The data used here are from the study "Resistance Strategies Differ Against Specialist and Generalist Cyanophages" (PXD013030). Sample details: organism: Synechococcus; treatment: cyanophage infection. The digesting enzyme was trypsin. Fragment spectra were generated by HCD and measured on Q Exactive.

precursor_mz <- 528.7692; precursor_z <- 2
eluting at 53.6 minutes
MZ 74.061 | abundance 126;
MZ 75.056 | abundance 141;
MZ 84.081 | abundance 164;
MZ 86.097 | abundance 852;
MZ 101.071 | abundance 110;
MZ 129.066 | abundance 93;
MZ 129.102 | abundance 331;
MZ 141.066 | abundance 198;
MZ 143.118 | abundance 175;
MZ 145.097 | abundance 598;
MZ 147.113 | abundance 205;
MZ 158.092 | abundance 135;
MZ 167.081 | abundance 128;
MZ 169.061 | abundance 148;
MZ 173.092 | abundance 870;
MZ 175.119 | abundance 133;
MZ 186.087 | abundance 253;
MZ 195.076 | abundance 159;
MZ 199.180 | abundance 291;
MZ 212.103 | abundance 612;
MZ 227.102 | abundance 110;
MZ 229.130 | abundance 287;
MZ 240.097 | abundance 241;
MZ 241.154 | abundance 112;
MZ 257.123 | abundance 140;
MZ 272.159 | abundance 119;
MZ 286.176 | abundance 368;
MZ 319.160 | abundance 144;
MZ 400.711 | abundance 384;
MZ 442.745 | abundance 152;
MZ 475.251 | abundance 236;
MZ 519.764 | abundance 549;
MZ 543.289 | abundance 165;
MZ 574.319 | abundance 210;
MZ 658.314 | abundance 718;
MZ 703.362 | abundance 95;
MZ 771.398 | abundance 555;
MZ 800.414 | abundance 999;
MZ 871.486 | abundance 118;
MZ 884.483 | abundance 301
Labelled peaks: y8 at 800.41 | precursor-H2O²⁺ at 519.76 | y8²⁺ at 400.71 | y1-H2O at 129.10 | a2 at 229.13 | b1 at 186.09 | b2-NH3 at 240.10 | y5 at 475.25 | y6 at 574.32 | y1 at 147.11 | imm(K-NH3) at 84.08 | y3 at 319.16 | b2 at 257.12 | a1 at 158.09 | imm(Q) at 101.07 | y7 at 703.36
Top hit: (+57.02)-QAPEVGVGDK, 0.85
Modified residues: carbamidomethylation on the N-terminus; Precursor mass error: -0.8 ppm; Intensity explained: 38%; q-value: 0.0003; Stretches of unproven order: G6-V7, G8-D9